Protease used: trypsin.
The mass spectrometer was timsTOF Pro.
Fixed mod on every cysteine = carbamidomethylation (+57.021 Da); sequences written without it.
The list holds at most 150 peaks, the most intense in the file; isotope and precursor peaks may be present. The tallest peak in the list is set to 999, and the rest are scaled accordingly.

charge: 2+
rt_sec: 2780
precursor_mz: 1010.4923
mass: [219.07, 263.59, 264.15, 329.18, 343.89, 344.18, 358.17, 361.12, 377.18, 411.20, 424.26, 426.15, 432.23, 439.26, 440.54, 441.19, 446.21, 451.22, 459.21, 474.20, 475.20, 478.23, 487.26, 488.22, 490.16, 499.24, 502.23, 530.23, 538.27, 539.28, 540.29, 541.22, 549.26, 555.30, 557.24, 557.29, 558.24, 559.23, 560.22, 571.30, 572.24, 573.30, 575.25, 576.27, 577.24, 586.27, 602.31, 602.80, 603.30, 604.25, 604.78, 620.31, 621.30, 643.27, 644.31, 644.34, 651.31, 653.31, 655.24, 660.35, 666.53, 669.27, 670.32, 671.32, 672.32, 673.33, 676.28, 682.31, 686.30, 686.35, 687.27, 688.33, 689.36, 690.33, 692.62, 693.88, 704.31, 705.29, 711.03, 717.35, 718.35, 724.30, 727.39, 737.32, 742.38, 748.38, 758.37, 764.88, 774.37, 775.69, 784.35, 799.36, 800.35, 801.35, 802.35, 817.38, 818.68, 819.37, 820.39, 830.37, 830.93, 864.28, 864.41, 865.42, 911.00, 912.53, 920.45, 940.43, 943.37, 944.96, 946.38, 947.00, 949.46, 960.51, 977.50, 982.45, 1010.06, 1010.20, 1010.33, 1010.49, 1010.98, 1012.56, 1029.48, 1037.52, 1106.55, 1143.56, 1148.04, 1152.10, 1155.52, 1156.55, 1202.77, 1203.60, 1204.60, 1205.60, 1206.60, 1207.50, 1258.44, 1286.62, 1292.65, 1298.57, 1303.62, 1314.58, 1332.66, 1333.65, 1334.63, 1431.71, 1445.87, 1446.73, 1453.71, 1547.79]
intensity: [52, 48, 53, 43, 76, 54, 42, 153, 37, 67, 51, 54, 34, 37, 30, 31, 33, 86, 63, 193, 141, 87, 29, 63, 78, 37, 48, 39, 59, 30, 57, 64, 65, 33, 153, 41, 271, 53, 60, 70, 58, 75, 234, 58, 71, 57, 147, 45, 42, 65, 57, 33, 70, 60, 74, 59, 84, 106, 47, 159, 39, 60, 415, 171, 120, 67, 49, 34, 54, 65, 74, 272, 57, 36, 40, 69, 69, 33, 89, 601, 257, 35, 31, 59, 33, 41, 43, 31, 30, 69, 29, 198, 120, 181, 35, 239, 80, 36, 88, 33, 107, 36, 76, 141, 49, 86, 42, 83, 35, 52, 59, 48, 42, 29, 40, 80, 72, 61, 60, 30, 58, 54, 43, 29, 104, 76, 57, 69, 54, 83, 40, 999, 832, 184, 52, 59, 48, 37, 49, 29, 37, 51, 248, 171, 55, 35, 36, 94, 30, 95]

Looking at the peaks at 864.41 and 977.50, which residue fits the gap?
The separation is 113.09, consistent with leucine or isoleucine (L/I) at residue mass 113.08.

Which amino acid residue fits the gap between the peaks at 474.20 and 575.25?
That is a gap of 101.05, so it matches threonine (T) (residue mass 101.05).

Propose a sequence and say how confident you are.
DMNLTLEPEIFPAATDSR [0.99]

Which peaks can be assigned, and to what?
329.18 int NLT, 344.18 int TLE, 361.12 b3+, 377.18 y3+, 446.21 a4+, 474.20 b4+, 478.23 y4+, 487.26 int PEIF, 549.26 y5+, 557.24 b5-H2O+, 575.25 b5+, 602.31 y11++, 620.31 y6+, 670.32 b6-H2O+, 671.32 b6-NH3+, 672.32 b6-NH3+ isotope, 673.33 b6-NH3+ 2nd isotope, 688.33 b6+, 717.35 y7+, 718.35 y7+ isotope, 764.88 y14-H2O++, 799.36 b7-H2O+, 800.35 b7-NH3+, 817.38 b7+, 864.41 y8+, 977.50 y9+, 1010.49 parent++, 1106.55 y10+, 1156.55 b10+, 1203.60 y11+, 1204.60 y11+ isotope, 1205.60 y11+ 2nd isotope, 1206.60 y11+ 3rd isotope, 1303.62 b11+, 1332.66 y12+, 1453.71 b13-H2O+